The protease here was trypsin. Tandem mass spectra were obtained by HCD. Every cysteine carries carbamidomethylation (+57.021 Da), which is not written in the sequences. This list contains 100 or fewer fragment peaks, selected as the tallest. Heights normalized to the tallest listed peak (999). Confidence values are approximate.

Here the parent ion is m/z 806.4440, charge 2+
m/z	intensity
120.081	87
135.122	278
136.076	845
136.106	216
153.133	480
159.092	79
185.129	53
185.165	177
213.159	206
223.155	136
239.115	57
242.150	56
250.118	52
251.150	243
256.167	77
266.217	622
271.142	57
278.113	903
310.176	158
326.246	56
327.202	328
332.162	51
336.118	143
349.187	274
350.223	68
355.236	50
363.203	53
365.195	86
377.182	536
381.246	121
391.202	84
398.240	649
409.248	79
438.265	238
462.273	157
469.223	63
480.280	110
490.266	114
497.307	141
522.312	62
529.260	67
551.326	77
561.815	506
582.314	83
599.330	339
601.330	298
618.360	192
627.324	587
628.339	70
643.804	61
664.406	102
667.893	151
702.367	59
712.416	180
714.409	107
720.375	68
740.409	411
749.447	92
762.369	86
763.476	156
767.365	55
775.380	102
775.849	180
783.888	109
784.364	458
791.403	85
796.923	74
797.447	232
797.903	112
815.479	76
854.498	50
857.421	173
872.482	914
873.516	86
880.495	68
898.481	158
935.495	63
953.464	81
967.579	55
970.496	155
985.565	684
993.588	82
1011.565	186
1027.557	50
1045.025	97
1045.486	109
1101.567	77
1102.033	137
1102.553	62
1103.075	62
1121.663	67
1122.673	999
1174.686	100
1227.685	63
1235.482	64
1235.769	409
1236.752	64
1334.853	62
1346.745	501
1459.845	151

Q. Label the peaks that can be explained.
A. 135.12 y1-18, 136.08 imm. Y, 136.11 y1-17, 153.13 y1, 185.17 internal VL-28, 213.16 internal VL, 223.16 internal LH-28, 250.12 a3, 251.15 internal LH, 266.22 y2, 278.11 b3, 336.12 internal YGD, 349.19 a4, 350.22 internal VLH, 377.18 b4, 381.25 y3, 438.27 y4, 462.27 a5, 490.27 b5, 561.82 y10^2+, 599.33 a6, 601.33 y5, 618.36 y11^2+, 627.32 b6, 667.89 y12^2+, 712.42 a7, 714.41 y6, 740.41 b7, 872.48 y8, 898.48 b9, 985.57 y9, 1011.57 b10

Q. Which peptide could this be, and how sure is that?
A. GGYVLHIGTIYGDLK[+6.0201]
Est. probability: 99%

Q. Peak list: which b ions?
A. b3, b4, b5, b6, b7, b9 and b10.